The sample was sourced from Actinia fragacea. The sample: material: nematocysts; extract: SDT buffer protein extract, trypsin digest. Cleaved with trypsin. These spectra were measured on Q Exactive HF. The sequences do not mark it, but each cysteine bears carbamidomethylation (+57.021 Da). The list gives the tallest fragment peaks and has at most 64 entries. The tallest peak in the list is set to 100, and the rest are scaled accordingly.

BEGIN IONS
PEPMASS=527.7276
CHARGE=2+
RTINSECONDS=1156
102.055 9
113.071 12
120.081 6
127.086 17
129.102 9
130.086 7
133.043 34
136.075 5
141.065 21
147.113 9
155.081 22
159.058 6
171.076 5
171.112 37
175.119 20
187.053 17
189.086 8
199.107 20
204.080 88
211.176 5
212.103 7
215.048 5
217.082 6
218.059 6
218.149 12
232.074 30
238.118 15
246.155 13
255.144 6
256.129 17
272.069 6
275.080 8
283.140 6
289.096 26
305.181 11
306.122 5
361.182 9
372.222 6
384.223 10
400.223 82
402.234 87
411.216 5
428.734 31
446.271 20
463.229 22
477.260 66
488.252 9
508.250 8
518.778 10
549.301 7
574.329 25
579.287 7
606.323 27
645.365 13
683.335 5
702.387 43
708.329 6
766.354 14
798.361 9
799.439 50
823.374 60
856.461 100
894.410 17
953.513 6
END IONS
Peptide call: CAGCGFPSAK
Conf.: 0.99
Close rivals: -
Theoretical neutral mass: 1053.4372 Da | Explained intensity: 36% | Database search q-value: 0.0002 | From protein: Ribosomal protein L37 (LOC116297128, A0A6P8I926) | Position in protein: 34-43 | Measured neutral mass: 1053.441 Da
Peaks accounted for:
204.08,a2
402.23,y4
823.37,y8
133.04,a1
232.07,b2
606.32,y6
289.10,b3
894.41,y9
766.35,y7
218.15,y2
305.18,y3
384.22,y4-H2O
147.11,y1
129.10,y1-H2O
275.08,GCG internal
130.09,y1-NH3
549.30,y5
120.08,imm. F
Probably mixed in: TPGPGAQSALR [z=2] - y1 175.12, b2 199.11, b3 256.13, y4 446.27, y5 574.33, y6 645.37, y7 702.39, y8 799.44, y9 856.46, y10 953.51